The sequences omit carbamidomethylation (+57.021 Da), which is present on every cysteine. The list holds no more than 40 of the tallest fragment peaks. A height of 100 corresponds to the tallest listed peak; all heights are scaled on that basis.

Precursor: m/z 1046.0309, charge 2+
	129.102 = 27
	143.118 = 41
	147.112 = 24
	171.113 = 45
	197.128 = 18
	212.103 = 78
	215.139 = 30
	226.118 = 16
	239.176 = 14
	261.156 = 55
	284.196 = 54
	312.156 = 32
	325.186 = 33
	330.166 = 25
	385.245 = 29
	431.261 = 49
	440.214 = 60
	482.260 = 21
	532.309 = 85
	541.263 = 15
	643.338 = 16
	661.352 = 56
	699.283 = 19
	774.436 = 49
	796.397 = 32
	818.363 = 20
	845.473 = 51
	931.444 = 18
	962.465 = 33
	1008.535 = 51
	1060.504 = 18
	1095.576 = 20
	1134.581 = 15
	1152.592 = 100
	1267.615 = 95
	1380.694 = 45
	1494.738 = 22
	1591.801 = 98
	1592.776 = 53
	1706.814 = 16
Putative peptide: GLITDPNLDGSYALETGLNK (near certain)
Molecular formula: C91H147N23O33 | Share of listed intensity explained: 87% | Cleavages seen: 17 of 19 | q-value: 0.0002 | Protein's organism: Vibrio cholerae
Explained peaks:
y_11 1152.592
y_15 1591.801
y_12 1267.615
y_5 532.309
internal-PN 212.103
internal-DPNL 440.214
y_6 661.352
y_2 261.156
b_3 284.196
y_9 1008.535
y_8 845.473
y_7 774.436
y_4 431.261
b_2 171.113
y_13 1380.694
a_2 143.118
internal-PNL 325.186
y_15++ 796.397
internal-ITD-H2O 312.156
internal-IT 215.139
b_4 385.245
y_1-H2O 129.102
internal-ITD 330.166
y_1 147.112
y_14 1494.738
b_5-H2O 482.260
y_10 1095.576
internal-IT-H2O 197.128
y_6-H2O 643.338
y_16 1706.814
y_11-H2O 1134.581

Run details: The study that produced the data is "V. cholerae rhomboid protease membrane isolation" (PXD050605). In terms of species, the sample is from Vibrio cholerae O1 biovar El Tor str. N16961. Membrane fractions of Vibrio cholerae wild type, a glpG deletion mutant and an rssP insertion mutant were compared by label-free proteomics. The aim was to find proteins that need the rhomboid proteases GlpG or RssP for membrane localization. Proteins were digested with trypsin. The peptides were measured on Orbitrap Fusion Lumos.